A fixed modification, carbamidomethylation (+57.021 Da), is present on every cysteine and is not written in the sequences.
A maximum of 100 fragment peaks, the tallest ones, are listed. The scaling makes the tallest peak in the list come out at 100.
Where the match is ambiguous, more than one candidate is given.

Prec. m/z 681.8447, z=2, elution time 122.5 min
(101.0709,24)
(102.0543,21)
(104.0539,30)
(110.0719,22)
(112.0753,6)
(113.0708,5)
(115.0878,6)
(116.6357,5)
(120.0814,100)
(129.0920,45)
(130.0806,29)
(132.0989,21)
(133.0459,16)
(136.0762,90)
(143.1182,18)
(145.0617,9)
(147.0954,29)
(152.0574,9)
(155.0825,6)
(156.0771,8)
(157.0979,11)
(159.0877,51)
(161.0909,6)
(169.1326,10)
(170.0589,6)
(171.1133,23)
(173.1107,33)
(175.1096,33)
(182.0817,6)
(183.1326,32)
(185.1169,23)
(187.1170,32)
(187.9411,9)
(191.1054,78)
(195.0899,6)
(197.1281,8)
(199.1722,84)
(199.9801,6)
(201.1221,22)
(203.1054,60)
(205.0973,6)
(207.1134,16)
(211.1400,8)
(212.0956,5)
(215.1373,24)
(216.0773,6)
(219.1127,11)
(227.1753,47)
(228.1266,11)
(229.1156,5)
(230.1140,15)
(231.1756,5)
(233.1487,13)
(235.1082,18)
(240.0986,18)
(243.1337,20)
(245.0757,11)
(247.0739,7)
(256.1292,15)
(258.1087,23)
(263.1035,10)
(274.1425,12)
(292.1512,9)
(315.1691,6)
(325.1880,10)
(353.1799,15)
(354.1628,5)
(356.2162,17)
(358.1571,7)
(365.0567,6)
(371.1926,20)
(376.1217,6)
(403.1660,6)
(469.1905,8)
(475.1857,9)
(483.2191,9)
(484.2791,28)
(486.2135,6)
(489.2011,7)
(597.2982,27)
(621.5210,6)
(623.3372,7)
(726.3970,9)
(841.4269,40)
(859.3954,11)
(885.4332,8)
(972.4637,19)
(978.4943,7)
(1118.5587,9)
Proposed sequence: IIEQIEDMVTTA (very strong, 99%)
Calculated monoisotopic mass: 1361.6748 Da; Precursor error: +0.0 ppm; Explained intensity: 20%; Source protein: Calcium-activated chloride channel regulator 4 (CLCA4, Q14CN2); Position in protein: 48-59; Observed mass: 1361.675 Da
Assigned peaks: 101.0709 is imm. Q, 102.0543 is imm. E, 104.0539 is imm. M, 191.1054 is y2, 227.1753 is b2, 274.1425 is y3-H2O, 292.1512 is y3, 356.2162 is b3, 484.2791 is b4, 726.3970 is b6, 841.4269 is b7, 972.4637 is b8

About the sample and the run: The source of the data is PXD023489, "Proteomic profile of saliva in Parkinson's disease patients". Source species: Homo sapiens. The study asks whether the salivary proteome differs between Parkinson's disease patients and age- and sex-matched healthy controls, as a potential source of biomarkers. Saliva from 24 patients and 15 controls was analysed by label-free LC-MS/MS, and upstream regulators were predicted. Recorded for this sample: material: saliva. Protease for the digest: trypsin. Mass spectrometer used: Q Exactive.